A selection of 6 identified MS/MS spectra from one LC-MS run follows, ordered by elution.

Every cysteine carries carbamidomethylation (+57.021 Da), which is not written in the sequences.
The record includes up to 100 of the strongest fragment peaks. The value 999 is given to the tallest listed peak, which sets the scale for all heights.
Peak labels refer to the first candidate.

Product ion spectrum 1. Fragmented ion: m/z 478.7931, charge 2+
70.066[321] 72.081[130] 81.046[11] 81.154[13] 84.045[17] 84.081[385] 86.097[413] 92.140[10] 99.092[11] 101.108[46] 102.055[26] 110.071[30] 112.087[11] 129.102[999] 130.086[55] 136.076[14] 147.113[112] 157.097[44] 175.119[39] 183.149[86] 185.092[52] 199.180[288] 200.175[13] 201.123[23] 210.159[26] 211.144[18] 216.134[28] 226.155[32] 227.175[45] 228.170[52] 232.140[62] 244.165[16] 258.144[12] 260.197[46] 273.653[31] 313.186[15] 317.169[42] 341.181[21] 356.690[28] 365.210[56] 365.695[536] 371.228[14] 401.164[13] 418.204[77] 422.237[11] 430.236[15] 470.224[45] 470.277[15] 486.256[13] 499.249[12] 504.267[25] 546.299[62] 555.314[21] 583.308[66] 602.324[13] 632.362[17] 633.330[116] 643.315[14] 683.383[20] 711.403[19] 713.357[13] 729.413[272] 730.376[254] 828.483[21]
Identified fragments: 147.113 -> y1, 260.197 -> y2, 504.267 -> y4, 632.362 -> y5, 729.413 -> y6, 365.210 -> y6^2, 828.483 -> y7, 228.170 -> b2, 129.102 -> y1-18, 130.086 -> y1-17, 371.228 -> y3-18, 486.256 -> y4-18, 711.403 -> y6-18, 210.159 -> b2-18, 211.144 -> b2-17, 101.108 -> a1, 200.175 -> a2, 470.277 -> parent-17^2, 341.181 -> internal PKD, 470.224 -> internal PKDE, 583.308 -> internal PKDEI, 70.066 -> imm. P, 72.081 -> imm. V, 84.045 -> imm. E-18, 84.081 -> imm. K-17, 86.097 -> imm. L/I, 102.055 -> imm. E
Best hit: KVPKDEIK, probability 99%
Molecular formula: C43H77N11O13 | Monoisotopic mass: 955.5702 Da | Explained intensity: 60% | Precursor neutral mass: 955.572 Da | Order not shown by the fragments: D5-E6

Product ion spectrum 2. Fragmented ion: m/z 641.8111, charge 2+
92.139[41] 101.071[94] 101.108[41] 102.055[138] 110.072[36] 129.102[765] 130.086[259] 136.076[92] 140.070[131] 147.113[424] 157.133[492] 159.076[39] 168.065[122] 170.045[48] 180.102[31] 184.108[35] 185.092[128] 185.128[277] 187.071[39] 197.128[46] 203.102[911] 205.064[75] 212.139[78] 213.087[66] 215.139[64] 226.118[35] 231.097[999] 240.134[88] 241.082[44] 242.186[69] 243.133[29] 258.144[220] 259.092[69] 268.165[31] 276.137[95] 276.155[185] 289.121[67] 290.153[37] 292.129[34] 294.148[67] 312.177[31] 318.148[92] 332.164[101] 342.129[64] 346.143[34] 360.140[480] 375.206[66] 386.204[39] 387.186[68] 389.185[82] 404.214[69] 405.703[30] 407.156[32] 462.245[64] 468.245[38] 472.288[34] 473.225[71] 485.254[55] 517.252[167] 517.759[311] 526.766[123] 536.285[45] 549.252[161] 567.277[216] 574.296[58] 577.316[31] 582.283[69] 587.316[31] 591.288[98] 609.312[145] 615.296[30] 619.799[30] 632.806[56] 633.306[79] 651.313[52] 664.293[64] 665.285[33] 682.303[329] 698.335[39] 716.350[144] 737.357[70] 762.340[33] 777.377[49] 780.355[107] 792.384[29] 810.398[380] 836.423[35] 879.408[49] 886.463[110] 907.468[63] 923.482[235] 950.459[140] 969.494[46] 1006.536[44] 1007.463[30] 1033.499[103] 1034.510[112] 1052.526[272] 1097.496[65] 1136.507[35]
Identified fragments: 147.113 -> y1, 276.155 -> y2, 404.214 -> y3, 567.277 -> y4, 682.303 -> y5, 810.398 -> y6, 405.703 -> y6^2, 923.482 -> y7, 462.245 -> y7^2, 1052.526 -> y8, 526.766 -> y8^2, 591.288 -> y9^2, 231.097 -> b2, 360.140 -> b3, 473.225 -> b4, 716.350 -> b6, 879.408 -> b7, 1007.463 -> b8, 1136.507 -> b9, 129.102 -> y1-18, 130.086 -> y1-17, 258.144 -> y2-18, 386.204 -> y3-18, 387.186 -> y3-17, 664.293 -> y5-18, 792.384 -> y6-18, 1034.510 -> y8-18, 517.759 -> y8-18^2, 582.283 -> y9-18^2, 213.087 -> b2-18, 342.129 -> b3-18, 698.335 -> b6-18, 203.102 -> a2, 632.806 -> parent-18^2, 215.139 -> internal EL-28, 241.082 -> internal EE-18, 242.186 -> internal LK, 243.133 -> internal EL, 259.092 -> internal EE, 292.129 -> internal YQ, 407.156 -> internal DYQ, 101.071 -> imm. Q, 101.108 -> imm. K, 102.055 -> imm. E, 136.076 -> imm. Y, 633.306 -> parent-18^2 isotope
Best hit: TEELKDYQEK, probability 99%
Molecular formula: C55H87N13O22 | Monoisotopic mass: 1281.6089 Da | Explained intensity: 66% | Protein's organism: Acetivibrio thermocellus | Precursor neutral mass: 1281.608 Da | Order not shown by the fragments: none

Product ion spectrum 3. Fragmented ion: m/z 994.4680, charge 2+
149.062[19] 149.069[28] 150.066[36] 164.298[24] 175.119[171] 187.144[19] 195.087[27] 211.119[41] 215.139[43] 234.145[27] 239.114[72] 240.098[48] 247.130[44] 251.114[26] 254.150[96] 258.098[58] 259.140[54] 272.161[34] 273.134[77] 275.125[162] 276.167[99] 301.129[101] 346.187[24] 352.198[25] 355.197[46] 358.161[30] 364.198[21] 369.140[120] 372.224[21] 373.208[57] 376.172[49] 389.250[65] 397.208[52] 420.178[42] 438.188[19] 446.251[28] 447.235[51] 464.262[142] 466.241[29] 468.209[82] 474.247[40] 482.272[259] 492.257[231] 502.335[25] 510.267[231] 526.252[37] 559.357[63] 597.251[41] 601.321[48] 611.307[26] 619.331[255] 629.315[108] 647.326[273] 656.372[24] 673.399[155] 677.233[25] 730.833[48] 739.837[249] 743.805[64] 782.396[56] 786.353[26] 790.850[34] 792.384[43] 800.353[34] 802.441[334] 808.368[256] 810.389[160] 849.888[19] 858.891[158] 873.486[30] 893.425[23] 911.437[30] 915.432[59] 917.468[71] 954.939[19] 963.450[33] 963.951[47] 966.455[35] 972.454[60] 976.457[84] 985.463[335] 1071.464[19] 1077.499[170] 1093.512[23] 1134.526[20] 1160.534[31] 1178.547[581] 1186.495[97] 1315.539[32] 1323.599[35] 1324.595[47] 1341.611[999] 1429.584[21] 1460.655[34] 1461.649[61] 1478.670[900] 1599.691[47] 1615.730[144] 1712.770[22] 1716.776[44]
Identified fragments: 175.119 -> y1, 276.167 -> y2, 389.250 -> y3, 502.335 -> y4, 559.357 -> y5, 673.399 -> y6, 802.441 -> y7, 917.468 -> y8, 1077.499 -> y9, 1178.547 -> y10, 1341.611 -> y11, 1478.670 -> y12, 739.837 -> y12^2, 1615.730 -> y13, 808.368 -> y13^2, 1716.776 -> y14, 858.891 -> y14^2, 915.432 -> y15^2, 272.161 -> b3, 373.208 -> b4, 510.267 -> b5, 647.326 -> b6, 810.389 -> b7, 911.437 -> b8, 1071.464 -> b9, 1186.495 -> b10, 1315.539 -> b11, 1429.584 -> b12, 743.805 -> b13^2, 1599.691 -> b14, 800.353 -> b14^2, 1712.770 -> b15, 259.140 -> y2-17, 372.224 -> y3-17, 656.372 -> y6-17, 1160.534 -> y10-18, 1323.599 -> y11-18, 1324.595 -> y11-17, 1460.655 -> y12-18, 1461.649 -> y12-17, 730.833 -> y12-18^2, 849.888 -> y14-18^2, 254.150 -> b3-18, 355.197 -> b4-18, 492.257 -> b5-18, 629.315 -> b6-18, 792.384 -> b7-18, 893.425 -> b8-18, 482.272 -> a5, 619.331 -> a6, 782.396 -> a7, 985.463 -> parent-18^2, 187.144 -> internal TL-28, 211.119 -> internal TH-28, 215.139 -> internal TL, 239.114 -> internal TH, 247.130 -> internal HH-28, 273.134 -> internal HY-28, 275.125 -> internal HH, 301.129 -> internal HY, 352.198 -> internal LTH, 358.161 -> internal THH-18, 376.172 -> internal THH, 438.188 -> internal HHY
Best hit: GTLTHHYTCDENGLITR, probability 99%
Molecular formula: C83H130N26O29S | Monoisotopic mass: 1986.9218 Da | Explained intensity: 84% | Protein's organism: Methanothermobacter thermautotrophicus | Precursor neutral mass: 1986.921 Da | Order not shown by the fragments: G1-T2

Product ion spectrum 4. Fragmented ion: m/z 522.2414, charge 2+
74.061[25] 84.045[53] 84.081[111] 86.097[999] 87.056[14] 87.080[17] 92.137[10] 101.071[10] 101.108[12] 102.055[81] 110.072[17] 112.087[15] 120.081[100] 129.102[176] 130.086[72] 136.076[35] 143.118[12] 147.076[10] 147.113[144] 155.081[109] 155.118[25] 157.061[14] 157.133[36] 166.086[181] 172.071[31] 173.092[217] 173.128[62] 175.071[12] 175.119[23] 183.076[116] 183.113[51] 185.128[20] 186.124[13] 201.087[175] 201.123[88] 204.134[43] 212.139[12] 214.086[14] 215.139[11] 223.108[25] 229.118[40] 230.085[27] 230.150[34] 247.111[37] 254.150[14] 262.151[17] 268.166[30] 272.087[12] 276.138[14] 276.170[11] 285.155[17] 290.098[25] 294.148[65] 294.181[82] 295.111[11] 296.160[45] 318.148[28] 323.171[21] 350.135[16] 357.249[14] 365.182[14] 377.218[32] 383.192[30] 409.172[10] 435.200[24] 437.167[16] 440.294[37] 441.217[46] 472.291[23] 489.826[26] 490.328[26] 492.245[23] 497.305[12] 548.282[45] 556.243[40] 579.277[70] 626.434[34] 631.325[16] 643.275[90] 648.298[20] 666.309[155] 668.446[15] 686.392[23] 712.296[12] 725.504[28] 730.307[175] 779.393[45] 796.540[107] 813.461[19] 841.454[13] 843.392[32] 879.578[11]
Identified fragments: 147.113 -> y1, 294.148 -> y2, 441.217 -> y3, 556.243 -> y4, 643.275 -> y5, 730.307 -> y6, 843.392 -> y7, 201.087 -> b2, 129.102 -> y1-18, 130.086 -> y1-17, 230.150 -> y2-64, 276.138 -> y2-18, 377.218 -> y3-64, 492.245 -> y4-64, 579.277 -> y5-64, 666.309 -> y6-64, 712.296 -> y6-18, 779.393 -> y7-64, 183.076 -> b2-18, 296.160 -> b3-18, 383.192 -> b4-18, 102.055 -> a1, 173.092 -> a2, 147.076 -> internal SS-28, 157.061 -> internal SS-18, 157.133 -> internal AL-28, 173.128 -> internal LS-28, 175.071 -> internal SS, 183.113 -> internal LS-18, 185.128 -> internal AL, 201.123 -> internal LS, 272.087 -> internal SSD-18, 290.098 -> internal SSD, 295.111 -> internal FM[+15.9949], 350.135 -> internal SDF, 437.167 -> internal SSDF, 84.045 -> imm. E-18, 84.081 -> imm. K-17, 86.097 -> imm. L/I, 101.108 -> imm. K, 120.081 -> imm. F
Best hit: EALSSDFM[+15.9949]K, probability 99%
Molecular formula: C44H70N10O17S | Monoisotopic mass: 1042.4641 Da | Explained intensity: 70% | Protein's organism: Coprothermobacter proteolyticus | Precursor neutral mass: 1042.468 Da | Order not shown by the fragments: E1-A2

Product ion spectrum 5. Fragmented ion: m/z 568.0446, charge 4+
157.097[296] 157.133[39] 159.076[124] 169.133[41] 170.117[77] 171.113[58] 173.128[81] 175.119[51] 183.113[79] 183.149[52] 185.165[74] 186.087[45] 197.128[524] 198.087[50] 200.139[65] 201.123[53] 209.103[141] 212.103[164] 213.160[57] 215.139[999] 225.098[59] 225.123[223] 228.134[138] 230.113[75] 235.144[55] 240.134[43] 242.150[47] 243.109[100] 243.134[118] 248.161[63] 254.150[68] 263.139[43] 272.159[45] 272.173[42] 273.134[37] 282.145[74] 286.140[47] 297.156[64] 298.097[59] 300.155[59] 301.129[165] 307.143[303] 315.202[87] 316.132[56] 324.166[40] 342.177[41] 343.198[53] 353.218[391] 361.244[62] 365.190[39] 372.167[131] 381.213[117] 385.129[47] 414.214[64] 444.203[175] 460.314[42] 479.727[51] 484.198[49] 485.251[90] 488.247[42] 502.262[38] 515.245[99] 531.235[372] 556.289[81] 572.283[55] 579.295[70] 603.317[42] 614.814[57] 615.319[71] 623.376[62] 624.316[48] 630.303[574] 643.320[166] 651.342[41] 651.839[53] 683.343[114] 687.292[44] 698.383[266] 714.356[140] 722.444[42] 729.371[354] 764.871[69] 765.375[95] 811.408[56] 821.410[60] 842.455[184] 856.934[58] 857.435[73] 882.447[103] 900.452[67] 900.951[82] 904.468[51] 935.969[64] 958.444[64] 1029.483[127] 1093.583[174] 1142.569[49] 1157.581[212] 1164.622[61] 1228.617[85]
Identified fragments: 307.143 -> y2, 444.203 -> y3, 531.235 -> y4, 630.303 -> y5, 729.371 -> y6, 365.190 -> y6^2, 842.455 -> y7, 1157.581 -> y10, 579.295 -> y10^2, 1228.617 -> y11, 614.814 -> y11^2, 683.343 -> y12^2, 764.871 -> y13^2, 821.410 -> y14^2, 856.934 -> y15^2, 900.452 -> y16^2, 935.969 -> y17^2, 624.316 -> y17^3, 243.134 -> b2, 300.155 -> b3, 714.356 -> b14^2, 1093.583 -> y10-64, 1164.622 -> y11-64, 651.342 -> y12-64^2, 225.123 -> b2-18, 282.145 -> b3-18, 381.213 -> b4-18, 215.139 -> a2, 272.159 -> a3, 157.097 -> internal GV, 159.076 -> internal AS, 171.113 -> internal IG, 185.165 -> internal IV-28, 209.103 -> internal HA, 212.103 -> internal ASA-18, 213.160 -> internal IV, 225.098 -> internal SH, 228.134 -> internal GVA, 230.113 -> internal ASA, 240.134 -> internal APA, 273.134 -> internal YH-28, 298.097 -> internal HC, 301.129 -> internal YH, 316.132 -> internal PAM[+15.9949], 324.166 -> internal VSH, 343.198 -> internal ASAI, 372.167 -> internal YHA, 385.129 -> internal SHC, 414.214 -> internal IYH, 484.198 -> internal VSHC, 485.251 -> internal AIYH, 615.319 -> y11^2 isotope, 651.839 -> y12-64^2 isotope, 765.375 -> y13^2 isotope, 857.435 -> y15^2 isotope, 900.951 -> y16^2 isotope
Best hit: EIGVASAIYHAPAM[+15.9949]IVVSHCK, probability 99%
Molecular formula: C100H161N27O29S2 | Monoisotopic mass: 2268.1395 Da | Explained intensity: 66% | Protein's organism: Tepidanaerobacter acetatoxydans | Precursor neutral mass: 2268.149 Da | Order not shown by the fragments: E1-I2, P12-M14, C20-K21

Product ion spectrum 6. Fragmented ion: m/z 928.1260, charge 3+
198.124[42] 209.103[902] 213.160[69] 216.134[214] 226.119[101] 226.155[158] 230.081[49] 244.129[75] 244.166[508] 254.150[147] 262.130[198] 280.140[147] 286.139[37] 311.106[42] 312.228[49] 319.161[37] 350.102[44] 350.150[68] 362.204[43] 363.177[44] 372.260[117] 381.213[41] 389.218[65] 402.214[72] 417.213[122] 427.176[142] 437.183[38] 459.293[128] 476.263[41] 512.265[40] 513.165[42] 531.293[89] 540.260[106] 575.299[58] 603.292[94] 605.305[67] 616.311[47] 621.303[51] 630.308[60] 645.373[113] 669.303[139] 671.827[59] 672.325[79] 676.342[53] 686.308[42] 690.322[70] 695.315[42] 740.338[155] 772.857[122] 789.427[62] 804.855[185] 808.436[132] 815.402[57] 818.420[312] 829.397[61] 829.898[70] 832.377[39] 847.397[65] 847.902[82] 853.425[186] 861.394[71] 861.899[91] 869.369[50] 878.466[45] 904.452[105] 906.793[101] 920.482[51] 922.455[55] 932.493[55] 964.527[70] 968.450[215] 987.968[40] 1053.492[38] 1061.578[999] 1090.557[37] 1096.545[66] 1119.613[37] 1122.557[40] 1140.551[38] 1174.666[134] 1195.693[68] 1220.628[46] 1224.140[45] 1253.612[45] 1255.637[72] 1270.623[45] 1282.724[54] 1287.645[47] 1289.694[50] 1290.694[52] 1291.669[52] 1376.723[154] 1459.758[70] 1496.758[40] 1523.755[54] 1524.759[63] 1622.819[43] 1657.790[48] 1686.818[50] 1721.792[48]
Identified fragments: 244.166 -> y2, 372.260 -> y3, 459.293 -> y4, 645.373 -> y5, 808.436 -> y6, 964.527 -> y8, 1061.578 -> y9, 531.293 -> y9^2, 1174.666 -> y10, 1289.694 -> y11, 1376.723 -> y12, 1523.755 -> y13, 1686.818 -> y14, 1287.645 -> y22^2, 209.103 -> b2, 280.140 -> b3, 427.176 -> b4, 540.260 -> b5, 669.303 -> b6, 740.338 -> b7, 853.425 -> b8, 968.450 -> b9, 1096.545 -> b10, 630.308 -> b11^2, 804.855 -> b14^2, 1721.792 -> b15, 861.394 -> b15^2, 987.968 -> b18^2, 226.155 -> y2-18, 1459.758 -> y13-64, 1622.819 -> y14-64, 1255.637 -> y22-64^2, 262.130 -> b3-18, 363.177 -> b4-64, 476.263 -> b5-64, 605.305 -> b6-64, 676.342 -> b7-64, 789.427 -> b8-64, 904.452 -> b9-64, 621.303 -> b11-18^2, 695.315 -> b12-17^2, 1657.790 -> b15-64, 512.265 -> a5, 906.793 -> parent-64^3, 922.455 -> parent-17^3, 198.124 -> internal SK-18, 216.134 -> internal SK, 244.129 -> internal DK, 254.150 -> internal PGV, 311.106 -> internal YM[+15.9949], 350.102 -> internal M[+15.9949]SD, 350.150 -> internal YW, 402.214 -> internal WSK, 417.213 -> internal PGVY, 437.183 -> internal YWS, 513.165 -> internal YM[+15.9949]SD, 603.292 -> internal PGVYW, 690.322 -> internal PGVYWS, 861.899 -> b15^2 isotope, 1290.694 -> y11 isotope, 1524.759 -> y13 isotope
Best hit: HAAM[+15.9949]LEALDKYM[+15.9949]SDIPGVYWSKPK, probability 99%
Molecular formula: C126H192N30O37S2 | Monoisotopic mass: 2781.3506 Da | Explained intensity: 76% | Protein's organism: Coprothermobacter proteolyticus | Precursor neutral mass: 2781.356 Da | Order not shown by the fragments: H1-A2, G17-V18, P23-K24

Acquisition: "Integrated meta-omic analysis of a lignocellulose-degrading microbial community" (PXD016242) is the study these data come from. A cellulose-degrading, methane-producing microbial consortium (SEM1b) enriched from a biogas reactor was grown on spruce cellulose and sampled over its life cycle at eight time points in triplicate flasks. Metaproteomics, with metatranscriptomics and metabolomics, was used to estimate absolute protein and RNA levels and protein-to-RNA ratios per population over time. Sample conditions: organism: SEM1b microbial consortium (Ruminiclostridium thermocellum, Coprothermobacter proteolyticus, Methanothermobacter thermautotrophicus and others); material: cells from culture; medium: spruce cellulose medium; time: 23 h. Protein cleavage by trypsin. Data were collected with HCD fragmentation on Q Exactive.